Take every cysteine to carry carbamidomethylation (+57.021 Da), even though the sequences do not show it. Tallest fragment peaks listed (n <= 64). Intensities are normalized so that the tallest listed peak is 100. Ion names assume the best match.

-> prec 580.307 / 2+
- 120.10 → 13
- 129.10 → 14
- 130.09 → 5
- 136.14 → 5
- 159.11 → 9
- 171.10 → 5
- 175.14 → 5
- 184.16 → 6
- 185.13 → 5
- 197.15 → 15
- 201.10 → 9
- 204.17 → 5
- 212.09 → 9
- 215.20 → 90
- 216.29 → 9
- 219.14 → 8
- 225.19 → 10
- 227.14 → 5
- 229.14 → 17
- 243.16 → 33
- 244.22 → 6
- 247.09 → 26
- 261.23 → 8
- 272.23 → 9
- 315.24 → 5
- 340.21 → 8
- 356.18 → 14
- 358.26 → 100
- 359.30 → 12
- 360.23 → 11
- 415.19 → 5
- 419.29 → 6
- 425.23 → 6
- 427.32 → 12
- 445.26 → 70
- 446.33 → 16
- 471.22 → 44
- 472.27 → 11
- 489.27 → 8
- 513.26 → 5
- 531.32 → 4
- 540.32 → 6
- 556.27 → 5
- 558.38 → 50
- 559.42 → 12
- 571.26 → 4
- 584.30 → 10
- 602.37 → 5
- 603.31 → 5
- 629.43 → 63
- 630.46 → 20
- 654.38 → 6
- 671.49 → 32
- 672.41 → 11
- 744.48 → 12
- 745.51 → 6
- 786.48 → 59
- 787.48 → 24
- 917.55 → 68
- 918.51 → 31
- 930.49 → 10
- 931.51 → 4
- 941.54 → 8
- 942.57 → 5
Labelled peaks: 129.10 y1-H2O; 204.17 y2; 215.20 a2; 225.19 b2-H2O; 243.16 b2; 261.23 y3; 340.21 y4-H2O; 356.18 b3-H2O; 358.26 y4; 359.30 y4 isotope; 427.32 y5-H2O; 445.26 y5; 446.33 y5 isotope; 471.22 b4-H2O; 472.27 b4-H2O isotope; 489.27 b4; 540.32 y6-H2O; 558.38 y6; 559.42 y6 isotope; 584.30 b5-H2O; 602.37 b5; 654.38 y7-NH3; 671.49 y7; 672.41 y7 isotope; 786.48 y8; 787.48 y8 isotope; 917.55 y9; 918.51 y9 isotope
Proposed peptides:
* EIMDLLSPGGK 0.99
Formula: C50H86N12O17S
Theoretical neutral mass: 1158.5955 Da
Matched intensity: 69%
Bonds covered: 8 of 10
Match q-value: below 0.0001
Source protein: Glutamate-1-semialdehyde 2,1-aminomutase (hemL, A9A1A0)
Protein positions: 276-286
Residues whose order the peaks leave open: E1-I2, G10-K11

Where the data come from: The sample comes from Nitrosopumilus maritimus SCM1. Sample details: strain: SCM1; material: whole cells; medium: trace metal clean medium with 1 mM ammonia. The proteins were cleaved with trypsin. MS instrument: Orbitrap Fusion. Fragment tolerance: 0.5 m/z.